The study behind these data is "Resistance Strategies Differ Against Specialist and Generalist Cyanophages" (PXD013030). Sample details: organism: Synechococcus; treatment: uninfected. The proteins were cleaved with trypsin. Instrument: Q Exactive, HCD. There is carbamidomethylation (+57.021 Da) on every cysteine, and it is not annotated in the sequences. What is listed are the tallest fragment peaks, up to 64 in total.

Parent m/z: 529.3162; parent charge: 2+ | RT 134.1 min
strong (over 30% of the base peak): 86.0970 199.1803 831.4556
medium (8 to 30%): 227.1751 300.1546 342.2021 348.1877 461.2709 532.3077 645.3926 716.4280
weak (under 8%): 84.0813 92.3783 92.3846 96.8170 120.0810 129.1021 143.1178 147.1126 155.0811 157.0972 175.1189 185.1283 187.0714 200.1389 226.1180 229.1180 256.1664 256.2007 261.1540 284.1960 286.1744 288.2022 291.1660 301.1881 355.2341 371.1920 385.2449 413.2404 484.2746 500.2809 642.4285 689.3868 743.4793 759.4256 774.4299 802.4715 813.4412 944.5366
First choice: LIDALALGGSK, 99%
Chemical formula: C47H84N12O15; Monoisotopic mass: 1056.6179 Da; Error: -0.1 ppm; Intensity explained: 88%
Marked peaks: 84.0813 (Imm-K-17), 86.0970 (Imm-L/I), 129.1021 (y1-18), 147.1126 (y1), 185.1283 (internal-AL), 187.0714 (internal-DA), 199.1803 (a2), 227.1751 (b2), 229.1180 (internal-ID), 256.1664 (internal-ALA), 291.1660 (y3), 300.1546 (internal-IDA), 342.2021 (b3), 348.1877 (y4), 355.2341 (internal-LALG), 371.1920 (internal-DALA), 385.2449 (a4), 413.2404 (b4), 461.2709 (y5), 532.3077 (y6), 645.3926 (y7), 716.4280 (y8), 813.4412 (y9-18), 831.4556 (y9), 944.5366 (y10)